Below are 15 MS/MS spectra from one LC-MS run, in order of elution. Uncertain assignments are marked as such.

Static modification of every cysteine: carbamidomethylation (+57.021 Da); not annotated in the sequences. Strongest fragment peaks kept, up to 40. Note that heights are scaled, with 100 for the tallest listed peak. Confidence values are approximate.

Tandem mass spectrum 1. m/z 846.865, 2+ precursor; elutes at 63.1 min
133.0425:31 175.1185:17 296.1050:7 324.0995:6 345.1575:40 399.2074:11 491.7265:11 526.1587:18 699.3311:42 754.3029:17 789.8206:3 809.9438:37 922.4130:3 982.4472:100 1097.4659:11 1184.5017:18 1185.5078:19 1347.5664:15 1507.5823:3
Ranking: {"LACYSDPADHYSHR picked at isotope +1": "99%"}
Ions assigned:
- C(cam) immonium, 133.0425
- y1, 175.1185
- internal-CY-CO, 296.1050
- internal-CY, 324.0995
- b3, 345.1575
- y3, 399.2074
- y8^2, 491.7265
- internal-CYSD, 526.1587
- y5, 699.3311
- y12^2, 754.3029
- y13^2, 789.8206
- y8, 982.4472
- y9, 1097.4659
- y10, 1184.5017
- y10+i, 1185.5078
- y11, 1347.5664

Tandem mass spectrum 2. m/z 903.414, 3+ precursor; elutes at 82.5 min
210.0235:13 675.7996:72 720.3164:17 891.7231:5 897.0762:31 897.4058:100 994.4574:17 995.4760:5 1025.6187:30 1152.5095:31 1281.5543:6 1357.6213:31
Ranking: {"QSGTLERNELNDERVMDSNDQEK picked at isotope +1": "60%"}
Ions assigned:
- y11^2, 675.7996
- y6, 720.3164
- parent-H2O^3, 897.0762
- parent-NH3^3, 897.4058
- b17^2, 994.4574
- b20^2, 1152.5095
- b12, 1357.6213

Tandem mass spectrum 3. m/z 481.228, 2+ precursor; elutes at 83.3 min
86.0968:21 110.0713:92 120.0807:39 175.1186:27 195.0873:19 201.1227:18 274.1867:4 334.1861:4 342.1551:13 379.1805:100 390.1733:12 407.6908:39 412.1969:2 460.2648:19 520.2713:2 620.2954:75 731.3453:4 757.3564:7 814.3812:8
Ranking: {"FGHCWVR": "99%"}
Ions assigned:
- H immonium, 110.0713
- F immonium, 120.0807
- y1, 175.1186
- internal-GH, 195.0873
- y2, 274.1867
- b3, 342.1551
- y5^2, 379.1805
- y6^2, 407.6908
- y3, 460.2648
- y4, 620.2954
- y5, 757.3564
- y6, 814.3812

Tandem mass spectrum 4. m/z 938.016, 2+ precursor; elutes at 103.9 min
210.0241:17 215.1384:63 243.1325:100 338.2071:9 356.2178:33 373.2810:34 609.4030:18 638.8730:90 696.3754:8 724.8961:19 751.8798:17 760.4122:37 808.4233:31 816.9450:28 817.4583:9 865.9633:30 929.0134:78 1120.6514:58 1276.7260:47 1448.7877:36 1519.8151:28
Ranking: {"EIIAGN[Deamidated]GVGPNKDHVLLK": "99%"}
Ions assigned:
- a2, 215.1384
- b2, 243.1325
- b3-H2O, 338.2071
- b3, 356.2178
- y3, 373.2810
- y5, 609.4030
- y12^2, 638.8730
- y13^2, 696.3754
- y14^2, 724.8961
- b15^2, 751.8798
- y15^2, 760.4122
- b16^2, 808.4233
- y16^2, 816.9450
- parent-H2O^2, 929.0134
- y10, 1120.6514
- y12, 1276.7260
- y14, 1448.7877
- y15, 1519.8151

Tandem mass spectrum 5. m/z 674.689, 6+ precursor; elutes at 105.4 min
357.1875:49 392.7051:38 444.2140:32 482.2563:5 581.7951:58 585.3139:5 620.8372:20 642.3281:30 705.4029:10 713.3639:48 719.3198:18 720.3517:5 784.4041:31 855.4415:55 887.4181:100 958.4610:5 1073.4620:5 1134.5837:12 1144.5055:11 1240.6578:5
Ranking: no confident match

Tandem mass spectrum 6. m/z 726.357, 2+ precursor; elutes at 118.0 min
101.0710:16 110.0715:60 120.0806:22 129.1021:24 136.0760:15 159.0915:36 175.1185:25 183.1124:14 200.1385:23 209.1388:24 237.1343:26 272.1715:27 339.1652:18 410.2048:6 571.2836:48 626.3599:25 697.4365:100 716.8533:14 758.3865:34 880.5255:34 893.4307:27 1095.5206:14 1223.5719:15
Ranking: {"QVQAMSLEYEPR picked at isotope +1": "99%"}
Ions assigned:
- a1, 101.0710
- Y immonium, 136.0760
- y1, 175.1185
- a2, 200.1385
- y2, 272.1715
- b3-NH3, 339.1652
- b4-NH3, 410.2048
- parent-H2O^2, 716.8533
- b7, 758.3865
- y7, 893.4307
- y9, 1095.5206
- y10, 1223.5719

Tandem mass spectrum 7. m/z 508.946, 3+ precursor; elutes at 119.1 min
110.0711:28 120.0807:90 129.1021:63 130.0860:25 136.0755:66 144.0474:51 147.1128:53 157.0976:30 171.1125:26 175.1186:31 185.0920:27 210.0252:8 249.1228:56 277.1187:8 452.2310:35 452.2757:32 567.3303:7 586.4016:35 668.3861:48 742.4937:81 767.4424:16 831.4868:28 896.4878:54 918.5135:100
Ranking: {"LGGGTEIEVTAAHLR picked at isotope +1": "90%"}
Ions assigned:
- H immonium, 110.0711
- b2, 171.1125
- y1, 175.1186
- y5, 567.3303
- y6, 668.3861
- y7, 767.4424
- y8, 896.4878

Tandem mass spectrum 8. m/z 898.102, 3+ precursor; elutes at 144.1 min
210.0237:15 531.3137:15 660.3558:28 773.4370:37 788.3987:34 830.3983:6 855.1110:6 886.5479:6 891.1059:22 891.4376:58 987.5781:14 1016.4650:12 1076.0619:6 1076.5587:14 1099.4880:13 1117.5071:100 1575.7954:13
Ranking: {"RGSLSVDDEGTPTECTTLIEN[Deamidated]GVLK": "80%"}
Ions assigned:
- y5, 531.3137
- y6, 660.3558
- y7, 773.4370
- y14^2, 788.3987
- b8, 830.3983
- y9, 987.5781
- b10, 1016.4650
- b11, 1117.5071
- y14, 1575.7954

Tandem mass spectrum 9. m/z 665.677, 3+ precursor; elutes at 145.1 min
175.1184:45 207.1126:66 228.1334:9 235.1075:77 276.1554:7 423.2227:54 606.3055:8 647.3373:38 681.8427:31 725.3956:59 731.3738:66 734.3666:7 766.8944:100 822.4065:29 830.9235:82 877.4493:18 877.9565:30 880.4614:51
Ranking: {"AYVQAVQENEIFRVGDR picked at isotope +1": "50%", "AYVQAVQENEVFRVGER picked at isotope +1": "40%"}
More than one peptide fits the precursor and some of the fragments.
Ions assigned for the first candidate:
- y1, 175.1184
- a2, 207.1126
- internal-VQ, 228.1334
- b2, 235.1075
- y11^2, 681.8427
- y12^2, 731.3738
- y13^2, 766.8944
- y14-NH3^2, 822.4065
- y14^2, 830.9235
- y15^2, 880.4614

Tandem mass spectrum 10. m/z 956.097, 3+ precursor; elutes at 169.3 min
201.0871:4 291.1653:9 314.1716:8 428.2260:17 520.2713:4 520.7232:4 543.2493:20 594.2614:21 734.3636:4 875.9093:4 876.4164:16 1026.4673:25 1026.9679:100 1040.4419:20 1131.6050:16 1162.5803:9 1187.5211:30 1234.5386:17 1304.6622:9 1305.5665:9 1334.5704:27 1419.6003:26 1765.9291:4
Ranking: {"TMEPHSASAQFFINASDNDFLN[Deamidated]HSGK": "85%", "TMEPHSASAQFFINASDN[Deamidated]DFLNHSGK": "5%"}
The doubt is over which residue is modified.
Ions assigned for the first candidate:
- y3, 291.1653
- y4, 428.2260
- b10^2, 520.7232
- y5, 543.2493
- b11^2, 594.2614
- b10, 1040.4419
- b11, 1187.5211
- y11, 1234.5386
- y12, 1305.5665
- b12, 1334.5704
- y13, 1419.6003

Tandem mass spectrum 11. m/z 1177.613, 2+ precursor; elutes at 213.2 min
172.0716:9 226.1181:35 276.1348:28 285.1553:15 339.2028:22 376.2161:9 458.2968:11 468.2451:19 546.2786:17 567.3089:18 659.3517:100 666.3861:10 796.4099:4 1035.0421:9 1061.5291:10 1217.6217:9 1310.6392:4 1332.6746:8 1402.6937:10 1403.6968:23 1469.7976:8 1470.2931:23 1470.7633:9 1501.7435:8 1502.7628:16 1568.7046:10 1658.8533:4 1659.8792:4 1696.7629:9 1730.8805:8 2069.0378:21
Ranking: {"NGIPQIEVVAN[Deamidated]GVSSDIPWTQK picked at isotope +1": "85%"}
Ions assigned:
- b2, 172.0716
- internal-PQ, 226.1181
- b3, 285.1553
- internal-IPQ, 339.2028
- y3, 376.2161
- internal-PQIE, 468.2451
- y5, 659.3517
- internal-PQIEVV, 666.3861
- y19^2, 1035.0421
- y9, 1061.5291
- y11, 1217.6217
- y13, 1403.6968
- y14, 1502.7628
- y16, 1730.8805
- y19, 2069.0378

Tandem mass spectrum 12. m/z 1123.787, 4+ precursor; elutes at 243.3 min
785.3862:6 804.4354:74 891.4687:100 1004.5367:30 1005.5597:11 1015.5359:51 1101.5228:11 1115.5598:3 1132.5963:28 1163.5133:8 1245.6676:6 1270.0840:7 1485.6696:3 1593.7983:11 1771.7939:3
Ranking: {"QMNTPYATGAQWYM[Oxidation]QGPFNADAPPELGYQLQLSPQQIYR picked at isotope +3": "45%", "QM[Oxidation]NTPYATGAQWYMQGPFNADAPPELGYQLQLSPQQIYR picked at isotope +3": "10%"}
The doubt is over which residue is modified.
Ions assigned for the first candidate:
- y6, 804.4354
- y7, 891.4687
- y17^2, 1015.5359
- y9, 1132.5963
- b11, 1163.5133

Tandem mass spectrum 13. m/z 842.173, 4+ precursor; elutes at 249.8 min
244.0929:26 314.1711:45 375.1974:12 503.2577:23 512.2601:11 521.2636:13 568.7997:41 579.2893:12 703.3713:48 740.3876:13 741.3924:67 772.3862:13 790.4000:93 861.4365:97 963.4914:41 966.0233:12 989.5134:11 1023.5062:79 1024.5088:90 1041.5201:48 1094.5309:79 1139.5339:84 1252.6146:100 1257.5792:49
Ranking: {"QLLQADAVDSIVLSTNDESILDYASSLQNNK picked at isotope +1": "85%", "QLLQADAVDSIVLSTN[Deamidated]DESILDYASSLQNNK": "5%"}
A deamidated peptide is hard to tell from a heavier isotope of the unmodified one.
Ions assigned for the first candidate:
- y3, 375.1974
- y4, 503.2577
- y6, 703.3713
- b7, 740.3876
- b7+i, 741.3924
- y7-H2O, 772.3862
- y7, 790.4000
- y8, 861.4365
- b10-H2O, 1023.5062
- y9, 1024.5088
- b10, 1041.5201
- y10, 1139.5339
- y11, 1252.6146

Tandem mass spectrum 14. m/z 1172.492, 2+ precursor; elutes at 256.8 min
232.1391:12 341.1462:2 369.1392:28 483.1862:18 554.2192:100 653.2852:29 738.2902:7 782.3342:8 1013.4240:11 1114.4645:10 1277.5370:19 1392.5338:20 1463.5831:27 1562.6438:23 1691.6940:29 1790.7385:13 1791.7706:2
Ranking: {"DN[Ammonia-loss]GVNAVEVADYTGFAEMMDGR": "65%"}
Ions assigned:
- y2, 232.1391
- a4, 341.1462
- b4, 369.1392
- b5, 483.1862
- b6, 554.2192
- b7, 653.2852
- y6, 738.2902
- b8, 782.3342
- y9, 1013.4240
- y10, 1114.4645
- y11, 1277.5370
- y12, 1392.5338
- y13, 1463.5831
- y14, 1562.6438
- y15, 1691.6940
- y16, 1790.7385

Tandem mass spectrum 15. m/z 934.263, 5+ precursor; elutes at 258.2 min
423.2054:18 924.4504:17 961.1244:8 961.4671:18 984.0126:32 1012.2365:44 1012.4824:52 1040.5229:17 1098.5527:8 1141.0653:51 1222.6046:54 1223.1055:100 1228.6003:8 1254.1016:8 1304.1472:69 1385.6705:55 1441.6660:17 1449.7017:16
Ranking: {"FQFAGGDYKLTPDLTLQYYYSNLEDFYKQHFLGATHVFK picked at isotope +2": "60%"}
Ions assigned:
- b3, 423.2054
- y16^2, 984.0126
- y17^2, 1040.5229
- y19^2, 1141.0653
- y20^2, 1222.6046
- y20^2+i, 1223.1055
- b11, 1228.6003
- y21^2, 1304.1472
- y22^2, 1385.6705
- y23^2, 1449.7017

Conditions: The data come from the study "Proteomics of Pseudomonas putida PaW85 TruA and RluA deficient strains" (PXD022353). The sample comes from Pseudomonas putida KT2440. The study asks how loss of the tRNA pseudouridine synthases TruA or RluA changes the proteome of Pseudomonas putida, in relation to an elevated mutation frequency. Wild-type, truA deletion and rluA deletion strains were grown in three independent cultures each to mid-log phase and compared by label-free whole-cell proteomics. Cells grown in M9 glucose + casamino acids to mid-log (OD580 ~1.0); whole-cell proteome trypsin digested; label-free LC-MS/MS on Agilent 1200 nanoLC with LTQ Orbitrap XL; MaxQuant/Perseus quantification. The proteins were cleaved with trypsin. The peptides were measured on LTQ Orbitrap XL.